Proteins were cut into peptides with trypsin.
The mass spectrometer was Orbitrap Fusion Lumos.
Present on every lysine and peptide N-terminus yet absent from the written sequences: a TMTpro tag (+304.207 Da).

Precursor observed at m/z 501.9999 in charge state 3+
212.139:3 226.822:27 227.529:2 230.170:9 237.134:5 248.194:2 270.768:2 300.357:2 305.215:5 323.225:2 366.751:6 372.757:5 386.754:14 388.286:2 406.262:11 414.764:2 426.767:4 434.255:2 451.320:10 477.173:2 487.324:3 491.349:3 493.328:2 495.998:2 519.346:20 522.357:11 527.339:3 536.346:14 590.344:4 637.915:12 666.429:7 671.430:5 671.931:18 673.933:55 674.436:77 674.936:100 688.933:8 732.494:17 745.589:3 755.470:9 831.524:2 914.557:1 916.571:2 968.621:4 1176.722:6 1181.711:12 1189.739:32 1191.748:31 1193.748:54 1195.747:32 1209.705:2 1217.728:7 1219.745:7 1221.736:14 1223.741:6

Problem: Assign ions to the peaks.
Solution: y1 (451.320) | y2 (522.357) | y4 (732.494) | y4++ (366.751) | y6++ (493.328) | b1 (406.262) | b2 (519.346) | b4++ (386.754) | b7++ (527.339) | y6-NH3 (968.621) | b4-NH3 (755.470) | b5-NH3++ (426.767) | a2 (491.349) | precursor-H2O+++ (495.998) | intact tag (305.215)

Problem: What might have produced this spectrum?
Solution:
1) TIPRPLAK (firm, 98%)

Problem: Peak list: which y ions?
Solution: y1, y2, y4 and y6.

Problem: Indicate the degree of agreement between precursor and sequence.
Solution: Theoretical m/z = 502.0004, thus error = -1.0 ppm.

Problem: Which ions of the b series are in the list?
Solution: b1, b2, b4 and b7.

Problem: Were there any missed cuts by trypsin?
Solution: None were missed.